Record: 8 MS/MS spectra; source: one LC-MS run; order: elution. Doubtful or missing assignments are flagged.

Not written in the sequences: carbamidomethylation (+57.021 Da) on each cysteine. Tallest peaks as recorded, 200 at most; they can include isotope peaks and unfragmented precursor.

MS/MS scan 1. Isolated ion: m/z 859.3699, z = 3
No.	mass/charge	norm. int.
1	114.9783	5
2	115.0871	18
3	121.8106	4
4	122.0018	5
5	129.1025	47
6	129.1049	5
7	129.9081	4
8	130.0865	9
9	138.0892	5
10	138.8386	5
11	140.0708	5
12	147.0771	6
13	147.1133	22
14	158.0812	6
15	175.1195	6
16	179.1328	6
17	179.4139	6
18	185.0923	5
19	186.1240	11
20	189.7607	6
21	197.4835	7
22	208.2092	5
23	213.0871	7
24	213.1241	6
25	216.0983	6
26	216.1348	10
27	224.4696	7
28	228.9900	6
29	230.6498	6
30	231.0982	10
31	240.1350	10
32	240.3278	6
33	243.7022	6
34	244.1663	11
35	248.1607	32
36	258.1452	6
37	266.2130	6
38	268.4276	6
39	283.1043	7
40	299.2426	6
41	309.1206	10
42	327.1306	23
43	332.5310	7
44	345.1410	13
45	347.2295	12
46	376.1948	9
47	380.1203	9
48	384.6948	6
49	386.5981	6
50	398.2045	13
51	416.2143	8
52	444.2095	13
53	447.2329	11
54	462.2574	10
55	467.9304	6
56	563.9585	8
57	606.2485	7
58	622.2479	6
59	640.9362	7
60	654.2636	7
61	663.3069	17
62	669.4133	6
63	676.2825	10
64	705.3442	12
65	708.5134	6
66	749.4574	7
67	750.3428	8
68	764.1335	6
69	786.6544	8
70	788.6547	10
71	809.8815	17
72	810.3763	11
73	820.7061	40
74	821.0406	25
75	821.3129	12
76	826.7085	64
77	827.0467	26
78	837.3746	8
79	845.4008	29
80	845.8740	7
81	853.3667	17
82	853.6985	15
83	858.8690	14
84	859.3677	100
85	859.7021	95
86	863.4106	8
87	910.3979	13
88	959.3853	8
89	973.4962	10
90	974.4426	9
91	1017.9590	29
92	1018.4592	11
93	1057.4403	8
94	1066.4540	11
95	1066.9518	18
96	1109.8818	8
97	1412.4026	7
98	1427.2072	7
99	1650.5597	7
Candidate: ETNVSKEDTDQEEKAS(ph)NEDVTK
How sure: 95%
Runners-up: none close
Share of listed intensity explained: 54% | Protein match: PC4 and SFRS1-interacting protein (Psip1, Q99JF8)
Annotated peaks: y1-H2O = 129.1025, y1-NH3 = 130.0865, y1 = 147.1133, b2-H2O = 213.0871, b2 = 231.0982, y2 = 248.1607, b3-H2O = 327.1306, b3 = 345.1410, y3 = 347.2295, a4 = 416.2143, b4 = 444.2095, y4 = 462.2574, y6 = 705.3442, p-H3PO4 3+ = 826.7085, p-H3PO4 3+ 13C = 827.0467, y8-H3PO4 = 845.4008, y15-H3PO4 2+ = 845.8740, p-H2O 3+ = 853.3667, p-H2O 3+ 13C = 853.6985, p 3+ = 859.3677, p 3+ 13C = 859.7021, y16-H3PO4 2+ = 910.3979, y16 2+ = 959.3853, y9-H3PO4 = 973.4962, y17-H3PO4 2+ = 974.4426, y18-H3PO4 2+ = 1017.9590, y18-H3PO4 2+ 13C = 1018.4592, b19-H3PO4 2+ = 1066.4540, y18 2+ = 1066.9518

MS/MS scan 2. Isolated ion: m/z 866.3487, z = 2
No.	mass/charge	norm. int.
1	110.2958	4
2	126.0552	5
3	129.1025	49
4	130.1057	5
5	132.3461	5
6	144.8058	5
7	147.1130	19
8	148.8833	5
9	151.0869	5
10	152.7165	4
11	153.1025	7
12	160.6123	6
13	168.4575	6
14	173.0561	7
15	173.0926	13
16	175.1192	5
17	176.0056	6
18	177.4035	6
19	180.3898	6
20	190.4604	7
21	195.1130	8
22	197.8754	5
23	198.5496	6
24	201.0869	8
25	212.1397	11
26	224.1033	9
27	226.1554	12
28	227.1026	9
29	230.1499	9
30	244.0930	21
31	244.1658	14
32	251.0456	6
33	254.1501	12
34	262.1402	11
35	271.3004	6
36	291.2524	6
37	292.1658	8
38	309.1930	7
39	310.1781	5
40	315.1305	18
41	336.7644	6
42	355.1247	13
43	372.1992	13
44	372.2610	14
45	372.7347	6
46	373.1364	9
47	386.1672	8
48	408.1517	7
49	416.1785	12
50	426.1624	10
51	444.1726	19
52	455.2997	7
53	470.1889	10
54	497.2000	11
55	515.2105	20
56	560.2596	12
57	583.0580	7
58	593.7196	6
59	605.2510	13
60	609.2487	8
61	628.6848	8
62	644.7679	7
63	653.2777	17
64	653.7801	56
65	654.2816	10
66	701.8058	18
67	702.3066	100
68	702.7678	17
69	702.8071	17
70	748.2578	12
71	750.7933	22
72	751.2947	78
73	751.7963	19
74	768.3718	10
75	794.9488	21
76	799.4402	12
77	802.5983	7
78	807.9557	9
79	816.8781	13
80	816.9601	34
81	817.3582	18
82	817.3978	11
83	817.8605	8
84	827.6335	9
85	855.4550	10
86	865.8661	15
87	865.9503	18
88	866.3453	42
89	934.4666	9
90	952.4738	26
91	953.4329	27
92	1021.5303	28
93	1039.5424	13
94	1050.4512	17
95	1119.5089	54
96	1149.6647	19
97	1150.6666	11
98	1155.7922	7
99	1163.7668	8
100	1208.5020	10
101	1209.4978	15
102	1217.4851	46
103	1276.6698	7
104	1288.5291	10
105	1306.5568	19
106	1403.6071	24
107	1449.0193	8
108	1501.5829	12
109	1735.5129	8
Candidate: AEDGAAPS(ph)PSSET(ph)PKK
How sure: 85%
Runners-up: AEDGAAPS(ph)PSS(ph)ETPKK 5%; AEDGAAPS(ph)PS(ph)SETPKK 5%
Positional isomers that this scan does not fully resolve.
Share of listed intensity explained: 31% | Protein match: Myristoylated alanine-rich C-kinase substrate (Marcks, P26645)
Annotated peaks (best match): y1-H2O = 129.1025, y1-H2O 13C = 130.1057, y1 = 147.1130, a2 = 173.0926, b2 = 201.0869, int(DGA) = 244.0930, int(DGAA) = 315.1305, b4-H2O = 355.1247, y3 = 372.2610, b4 = 373.1364, a5 = 416.1785, b5-H2O = 426.1624, b5 = 444.1726, y4-H3PO4 = 455.2997, b6-H2O = 497.2000, b6 = 515.2105, y10-H3PO4 2+ = 560.2596, y10 2+ = 609.2487, y11 2+ = 644.7679, p-H3PO4 2+ = 817.3582, p-H3PO4 2+ 13C = 817.8605, y8-H3PO4 = 855.4550, p 2+ = 866.3453, y8 = 953.4329, y10-H3PO4 = 1119.5089, y10 = 1217.4851, y11 = 1288.5291

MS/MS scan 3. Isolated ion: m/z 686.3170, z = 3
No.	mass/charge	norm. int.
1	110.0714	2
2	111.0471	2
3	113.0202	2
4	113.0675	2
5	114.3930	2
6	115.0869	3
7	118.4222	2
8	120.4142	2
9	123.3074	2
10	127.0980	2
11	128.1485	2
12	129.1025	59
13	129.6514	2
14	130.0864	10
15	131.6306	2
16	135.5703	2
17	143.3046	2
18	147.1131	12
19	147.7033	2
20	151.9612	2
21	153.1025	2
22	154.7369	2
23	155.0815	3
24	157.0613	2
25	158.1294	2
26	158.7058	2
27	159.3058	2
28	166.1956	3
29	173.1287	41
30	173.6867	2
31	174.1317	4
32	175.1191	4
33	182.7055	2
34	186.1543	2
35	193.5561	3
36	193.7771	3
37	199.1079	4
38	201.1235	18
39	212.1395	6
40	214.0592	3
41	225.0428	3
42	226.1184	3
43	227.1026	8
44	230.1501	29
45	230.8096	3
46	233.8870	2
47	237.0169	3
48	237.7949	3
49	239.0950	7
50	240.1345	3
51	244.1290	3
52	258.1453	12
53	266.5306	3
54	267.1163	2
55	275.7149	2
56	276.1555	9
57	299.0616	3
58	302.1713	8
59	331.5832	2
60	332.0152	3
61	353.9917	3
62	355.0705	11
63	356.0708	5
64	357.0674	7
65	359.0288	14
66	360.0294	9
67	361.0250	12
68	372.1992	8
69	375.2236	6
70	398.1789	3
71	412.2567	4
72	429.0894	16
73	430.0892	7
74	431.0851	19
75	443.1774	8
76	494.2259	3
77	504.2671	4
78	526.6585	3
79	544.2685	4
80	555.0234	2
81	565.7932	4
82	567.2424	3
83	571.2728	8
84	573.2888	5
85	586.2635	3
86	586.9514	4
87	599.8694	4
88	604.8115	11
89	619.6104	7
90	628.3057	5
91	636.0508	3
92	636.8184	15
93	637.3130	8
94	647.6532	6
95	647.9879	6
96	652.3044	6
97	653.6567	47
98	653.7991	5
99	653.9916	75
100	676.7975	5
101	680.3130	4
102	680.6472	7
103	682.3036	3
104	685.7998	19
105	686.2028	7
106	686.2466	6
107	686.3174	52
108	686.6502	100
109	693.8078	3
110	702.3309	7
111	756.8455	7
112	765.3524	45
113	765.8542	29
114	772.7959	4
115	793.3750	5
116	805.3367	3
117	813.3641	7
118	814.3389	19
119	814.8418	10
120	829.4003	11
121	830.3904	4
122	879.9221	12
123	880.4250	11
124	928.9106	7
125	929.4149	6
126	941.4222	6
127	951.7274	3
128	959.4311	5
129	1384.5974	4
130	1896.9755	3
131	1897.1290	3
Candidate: SLTKPETDKEQES(ph)EVEK
How sure: 99%
Runners-up: none close
Share of listed intensity explained: 60% | Protein match: Nuclear autoantigenic sperm protein (Nasp, Q99MD9)
Annotated peaks: y1-H2O = 129.1025, y1-NH3 = 130.0864, y1 = 147.1131, a2 = 173.1287, a2 13C = 174.1317, b2 = 201.1235, y2-H2O = 258.1453, y2 = 276.1555, b3 = 302.1713, y3 = 375.2236, b4-H2O = 412.2567, int(PETD) = 443.1774, y4 = 504.2671, y9-H3PO4 2+ = 544.2685, int(PETDK) = 571.2728, y5-H3PO4 = 573.2888, y15 3+ = 619.6104, y11-H3PO4 2+ = 652.3044, p-H3PO4 3+ = 653.6567, p-H3PO4 3+ 13C = 653.9916, p-H2O 3+ = 680.3130, p-NH3 3+ = 680.6472, p 3+ = 686.3174, p 3+ 13C = 686.6502, y6-H3PO4 = 702.3309, y13-H3PO4 2+ = 765.3524, y13-H3PO4 2+ 13C = 765.8542, y13-H2O 2+ = 805.3367, y13 2+ = 814.3389, y13 2+ 13C = 814.8418, y14-H3PO4 2+ = 829.4003, y7-H3PO4 = 830.3904, y15-H3PO4 2+ = 879.9221, y15-H3PO4 2+ 13C = 880.4250, y15 2+ = 928.9106, y15 2+ 13C = 929.4149, y8-H3PO4 = 959.4311

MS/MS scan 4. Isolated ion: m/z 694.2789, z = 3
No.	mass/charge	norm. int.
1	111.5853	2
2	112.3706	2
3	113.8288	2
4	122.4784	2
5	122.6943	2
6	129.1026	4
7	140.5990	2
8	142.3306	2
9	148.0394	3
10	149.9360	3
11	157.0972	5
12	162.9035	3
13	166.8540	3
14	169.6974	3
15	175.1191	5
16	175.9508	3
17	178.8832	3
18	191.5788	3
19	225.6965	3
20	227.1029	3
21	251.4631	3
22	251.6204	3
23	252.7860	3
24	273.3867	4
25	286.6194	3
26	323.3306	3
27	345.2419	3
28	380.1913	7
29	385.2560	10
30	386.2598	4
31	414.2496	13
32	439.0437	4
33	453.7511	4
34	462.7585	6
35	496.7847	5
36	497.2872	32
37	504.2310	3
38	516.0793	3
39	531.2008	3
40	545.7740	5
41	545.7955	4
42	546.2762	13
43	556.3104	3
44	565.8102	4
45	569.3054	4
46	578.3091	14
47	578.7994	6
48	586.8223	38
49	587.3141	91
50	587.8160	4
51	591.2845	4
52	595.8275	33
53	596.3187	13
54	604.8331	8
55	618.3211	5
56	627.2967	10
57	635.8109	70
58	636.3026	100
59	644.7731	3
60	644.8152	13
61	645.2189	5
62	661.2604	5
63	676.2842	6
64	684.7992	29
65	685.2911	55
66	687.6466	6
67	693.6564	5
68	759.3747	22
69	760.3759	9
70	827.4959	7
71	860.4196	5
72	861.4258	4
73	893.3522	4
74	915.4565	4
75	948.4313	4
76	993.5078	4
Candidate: KSY(ph)ESSEDCPEAASSPTR
How sure: 40%
Runners-up: KS(ph)YESSEDCPEAASSPTR 5%; KSYES(ph)SEDCPEAASSPTR 5%; KSYESS(ph)EDCPEAASSPTR 5%
Positional isomers that this scan does not fully resolve.
Annotated peaks (best match): y1 = 175.1191, y6 = 618.3211, y9 = 915.4565

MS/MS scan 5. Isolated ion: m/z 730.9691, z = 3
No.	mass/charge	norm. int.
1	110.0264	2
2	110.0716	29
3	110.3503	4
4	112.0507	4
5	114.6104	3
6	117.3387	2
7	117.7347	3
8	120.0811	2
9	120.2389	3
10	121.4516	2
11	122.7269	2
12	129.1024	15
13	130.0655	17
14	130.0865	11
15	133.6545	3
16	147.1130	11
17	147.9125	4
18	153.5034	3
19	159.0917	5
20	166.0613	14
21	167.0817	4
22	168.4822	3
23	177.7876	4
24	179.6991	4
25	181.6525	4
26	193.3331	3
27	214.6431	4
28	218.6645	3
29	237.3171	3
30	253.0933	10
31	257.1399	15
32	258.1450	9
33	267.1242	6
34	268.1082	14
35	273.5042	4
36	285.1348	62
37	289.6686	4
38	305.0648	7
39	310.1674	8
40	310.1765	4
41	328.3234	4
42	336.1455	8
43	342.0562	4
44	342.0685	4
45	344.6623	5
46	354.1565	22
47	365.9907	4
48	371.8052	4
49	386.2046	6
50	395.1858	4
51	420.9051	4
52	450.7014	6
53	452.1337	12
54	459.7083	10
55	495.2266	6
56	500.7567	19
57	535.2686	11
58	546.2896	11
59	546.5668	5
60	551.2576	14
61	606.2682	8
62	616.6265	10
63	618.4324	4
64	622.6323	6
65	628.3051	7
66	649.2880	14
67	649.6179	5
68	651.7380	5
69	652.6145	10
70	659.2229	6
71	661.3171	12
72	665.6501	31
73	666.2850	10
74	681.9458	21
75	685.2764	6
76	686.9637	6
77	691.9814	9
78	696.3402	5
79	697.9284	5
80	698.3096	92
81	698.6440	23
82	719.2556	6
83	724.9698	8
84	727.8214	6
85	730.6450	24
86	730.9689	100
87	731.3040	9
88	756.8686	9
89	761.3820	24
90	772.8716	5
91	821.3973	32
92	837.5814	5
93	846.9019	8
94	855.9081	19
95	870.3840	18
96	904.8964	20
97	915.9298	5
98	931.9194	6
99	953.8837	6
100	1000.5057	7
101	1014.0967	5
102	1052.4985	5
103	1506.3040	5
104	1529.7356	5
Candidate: FHS(ph)PSTTWS(ph)PNKDAAQEK
How sure: 99%
Runners-up: none close
Share of listed intensity explained: 56% | Protein match: MKIAA3013 protein (Scaf11, Q6ZPE9)
Annotated peaks: immonium H = 110.0716, immonium F = 120.0811, y1-H2O = 129.1024, y1-NH3 = 130.0865, y1 = 147.1130, immonium W = 159.0917, a2 = 257.1399, y2-H2O = 258.1450, b2-H2O = 267.1242, b2 = 285.1348, int(HS(ph)) = 305.0648, b3-H3PO4 = 354.1565, y3-H2O = 386.2046, b3 = 452.1337, y9 2+ = 500.7567, y10-H3PO4 2+ = 535.2686, y5 = 546.2896, y11-H3PO4 2+ = 628.3051, y6 = 661.3171, y17 3+ = 681.9458, p-H3PO4 3+ = 698.3096, p-H3PO4 3+ 13C = 698.6440, b6-H2O = 719.2556, p-H2O 3+ = 724.9698, y12 2+ = 727.8214, p 3+ = 730.9689, p 3+ 13C = 731.3040, y14-H3PO4 2+ = 772.8716, y15-H3PO4 2+ = 821.3973, y15 2+ = 870.3840, y16-H3PO4 2+ = 904.8964, y16 2+ = 953.8837, y9 = 1000.5057

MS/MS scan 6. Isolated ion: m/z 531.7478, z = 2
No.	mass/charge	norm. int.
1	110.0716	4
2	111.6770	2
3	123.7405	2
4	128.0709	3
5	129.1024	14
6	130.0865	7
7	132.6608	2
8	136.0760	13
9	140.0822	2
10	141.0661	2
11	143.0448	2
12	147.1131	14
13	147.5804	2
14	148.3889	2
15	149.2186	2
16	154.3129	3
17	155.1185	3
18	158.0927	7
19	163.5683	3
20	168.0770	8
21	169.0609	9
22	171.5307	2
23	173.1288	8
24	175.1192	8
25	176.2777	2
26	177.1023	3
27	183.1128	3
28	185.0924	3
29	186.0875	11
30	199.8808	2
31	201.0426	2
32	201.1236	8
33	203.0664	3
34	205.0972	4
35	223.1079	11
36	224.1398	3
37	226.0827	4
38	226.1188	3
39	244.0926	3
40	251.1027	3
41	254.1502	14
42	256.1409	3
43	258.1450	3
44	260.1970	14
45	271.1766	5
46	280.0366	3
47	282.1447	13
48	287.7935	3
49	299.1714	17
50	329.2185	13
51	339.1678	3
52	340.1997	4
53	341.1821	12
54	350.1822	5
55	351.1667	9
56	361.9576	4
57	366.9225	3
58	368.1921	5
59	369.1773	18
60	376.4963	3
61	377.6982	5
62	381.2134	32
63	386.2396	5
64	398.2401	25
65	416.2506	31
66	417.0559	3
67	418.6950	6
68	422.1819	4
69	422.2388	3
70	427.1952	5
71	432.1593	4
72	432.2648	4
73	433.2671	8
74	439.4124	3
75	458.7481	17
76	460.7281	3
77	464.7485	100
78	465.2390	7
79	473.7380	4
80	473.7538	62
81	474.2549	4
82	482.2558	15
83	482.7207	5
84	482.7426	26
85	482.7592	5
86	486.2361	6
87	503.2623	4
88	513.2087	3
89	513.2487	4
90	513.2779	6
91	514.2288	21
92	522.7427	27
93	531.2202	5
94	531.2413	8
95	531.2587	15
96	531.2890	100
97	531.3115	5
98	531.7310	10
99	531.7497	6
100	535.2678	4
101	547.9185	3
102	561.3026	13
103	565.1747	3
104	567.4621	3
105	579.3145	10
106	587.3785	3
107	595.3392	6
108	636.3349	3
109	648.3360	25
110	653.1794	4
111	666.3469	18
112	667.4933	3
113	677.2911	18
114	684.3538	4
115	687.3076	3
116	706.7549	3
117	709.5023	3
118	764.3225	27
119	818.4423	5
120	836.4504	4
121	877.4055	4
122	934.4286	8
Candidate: QGLSYSS(ph)LK
How sure: 98%
Runners-up: none close
Share of listed intensity explained: 31% | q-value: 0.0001 | Protein match: Interleukin-1 receptor accessory protein (Il1rap, Q61730)
Annotated peaks: y1-H2O = 129.1024, y1-NH3 = 130.0865, immonium Y = 136.0760, y1 = 147.1131, a2 = 158.0927, b2-H2O = 168.0770, b2-NH3 = 169.0609, b2 = 186.0875, int(GLS) = 258.1450, y2 = 260.1970, a3 = 271.1766, b3-NH3 = 282.1447, b3 = 299.1714, y3-H3PO4 = 329.2185, b4-H2O = 368.1921, b4-NH3 = 369.1773, y4-H3PO4 = 416.2506, y3 = 427.1952, y4 = 514.2288, p-H2O 2+ = 522.7427, p 2+ = 531.7497, y5-H3PO4 = 579.3145, y6-H3PO4 = 666.3469, y5 = 677.2911, y6 = 764.3225, y8-H3PO4 = 836.4504, y7 = 877.4055, y8 = 934.4286

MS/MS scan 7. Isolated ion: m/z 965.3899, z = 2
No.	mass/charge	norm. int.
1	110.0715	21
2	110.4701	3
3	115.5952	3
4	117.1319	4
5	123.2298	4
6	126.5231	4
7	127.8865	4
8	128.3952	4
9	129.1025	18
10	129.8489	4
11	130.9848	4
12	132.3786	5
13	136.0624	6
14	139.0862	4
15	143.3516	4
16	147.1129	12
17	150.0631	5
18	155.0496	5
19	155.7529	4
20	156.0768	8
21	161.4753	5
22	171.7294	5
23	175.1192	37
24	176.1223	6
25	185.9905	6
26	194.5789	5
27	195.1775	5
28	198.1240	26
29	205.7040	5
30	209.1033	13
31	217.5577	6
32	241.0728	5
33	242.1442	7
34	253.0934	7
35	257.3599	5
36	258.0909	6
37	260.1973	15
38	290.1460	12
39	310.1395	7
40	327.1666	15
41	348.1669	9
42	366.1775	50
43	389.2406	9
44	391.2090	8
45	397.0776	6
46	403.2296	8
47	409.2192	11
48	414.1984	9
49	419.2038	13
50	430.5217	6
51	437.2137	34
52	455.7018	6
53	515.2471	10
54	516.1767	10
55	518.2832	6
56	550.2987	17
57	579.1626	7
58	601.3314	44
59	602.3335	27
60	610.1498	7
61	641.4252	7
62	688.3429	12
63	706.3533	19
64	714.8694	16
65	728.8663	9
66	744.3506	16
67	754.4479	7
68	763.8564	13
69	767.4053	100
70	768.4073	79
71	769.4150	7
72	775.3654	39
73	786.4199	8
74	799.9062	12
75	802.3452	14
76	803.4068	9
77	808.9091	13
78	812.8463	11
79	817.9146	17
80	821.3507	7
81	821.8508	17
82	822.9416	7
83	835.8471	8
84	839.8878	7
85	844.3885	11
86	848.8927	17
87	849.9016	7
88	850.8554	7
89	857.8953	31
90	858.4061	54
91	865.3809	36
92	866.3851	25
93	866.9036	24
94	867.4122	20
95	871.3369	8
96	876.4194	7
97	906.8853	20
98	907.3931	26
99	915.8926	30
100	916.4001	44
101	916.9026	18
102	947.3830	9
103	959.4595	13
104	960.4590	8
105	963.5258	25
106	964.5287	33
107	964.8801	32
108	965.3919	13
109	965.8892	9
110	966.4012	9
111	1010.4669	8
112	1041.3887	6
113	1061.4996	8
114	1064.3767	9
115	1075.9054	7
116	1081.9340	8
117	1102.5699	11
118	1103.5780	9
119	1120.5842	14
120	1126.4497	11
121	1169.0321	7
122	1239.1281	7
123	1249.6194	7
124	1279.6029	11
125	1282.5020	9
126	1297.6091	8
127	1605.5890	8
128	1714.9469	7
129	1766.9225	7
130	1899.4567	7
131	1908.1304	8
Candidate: LDHALSS(ph)PSS(ph)PCEEIK
How sure: 45%
Runners-up: LDHALS(ph)SPSS(ph)PCEEIK 40%; LDHALSS(ph)PS(ph)SPCEEIK 5%; LDHALS(ph)SPS(ph)SPCEEIK 5%
Positional isomers that this scan does not fully resolve.
Protein match: Phytanoyl-CoA hydroxylase-interacting protein-like (Phyhipl, Q8BGT8)
Annotated peaks (best match): immonium H = 110.0715, y1-H2O = 129.1025, y1 = 147.1129, y2 = 260.1973, b3-H2O = 348.1669, b3 = 366.1775, y3 = 389.2406, a4 = 409.2192, b4-H2O = 419.2038, b4 = 437.2137, int(PCEE) = 516.1767, y4 = 518.2832, b5 = 550.2987, b7-H3PO4 = 706.3533, y6 = 775.3654, y14-H3PO4 2+ = 802.3452, b8-H3PO4 = 803.4068, y7-H3PO4 = 844.3885, p-H3PO4 2+ = 916.4001, p-H3PO4 2+ 13C = 916.9026, p 2+ = 965.3919, p 2+ 13C = 965.8892, y9 = 1126.4497, y11-H3PO4 = 1282.5020

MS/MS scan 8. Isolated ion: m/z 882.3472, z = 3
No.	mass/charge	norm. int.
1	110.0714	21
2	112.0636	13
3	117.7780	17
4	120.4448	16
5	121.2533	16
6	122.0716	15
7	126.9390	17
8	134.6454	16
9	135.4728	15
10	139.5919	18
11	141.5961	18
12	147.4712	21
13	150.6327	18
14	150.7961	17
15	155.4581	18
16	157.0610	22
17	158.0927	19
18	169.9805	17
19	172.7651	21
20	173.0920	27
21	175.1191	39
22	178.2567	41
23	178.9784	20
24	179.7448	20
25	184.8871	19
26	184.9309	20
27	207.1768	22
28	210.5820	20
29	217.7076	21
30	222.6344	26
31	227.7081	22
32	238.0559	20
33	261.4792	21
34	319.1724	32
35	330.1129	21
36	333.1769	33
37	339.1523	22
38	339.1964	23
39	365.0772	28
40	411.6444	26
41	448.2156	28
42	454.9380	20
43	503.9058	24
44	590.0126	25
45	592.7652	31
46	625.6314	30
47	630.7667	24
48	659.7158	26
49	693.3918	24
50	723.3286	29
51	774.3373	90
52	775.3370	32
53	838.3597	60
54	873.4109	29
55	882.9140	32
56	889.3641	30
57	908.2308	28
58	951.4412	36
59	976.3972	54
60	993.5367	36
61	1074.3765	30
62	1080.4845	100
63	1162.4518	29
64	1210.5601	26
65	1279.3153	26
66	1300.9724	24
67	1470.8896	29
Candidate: IHDLEDDLEMSSDASDAS(ph)GEEGSR
How sure: 90%
Runners-up: none close
Share of listed intensity explained: 35% | Protein match: General transcription factor IIF subunit 1 (Gtf2f1, Q3THK3)
Annotated peaks: immonium H = 110.0714, y1-NH3 = 158.0927, y1 = 175.1191, y3 = 319.1724, y4 = 448.2156, b6 = 723.3286, y8-H3PO4 = 774.3373, y8-H3PO4 13C = 775.3370, b7 = 838.3597, y9-H3PO4 = 889.3641, b8 = 951.4412, y10-H3PO4 = 976.3972, y10 = 1074.3765, b9 = 1080.4845, y12-H3PO4 = 1162.4518

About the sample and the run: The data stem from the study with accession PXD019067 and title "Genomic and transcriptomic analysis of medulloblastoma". The biological material was derived from Mus musculus. The study asks how loss of the nuclear-envelope phosphatase CTDNEP1 drives MYC-amplified medulloblastoma. Label-free phosphoproteomics compared primary cerebellar neural progenitor cells from Ctdnep1 conditional knockout mice with control mice to find candidate CTDNEP1 substrates. Sample conditions: material: cerebellar neural progenitor cells (primary culture); extract: phosphopeptides. Cleavage enzyme: trypsin. Instrument used: LTQ Orbitrap Elite.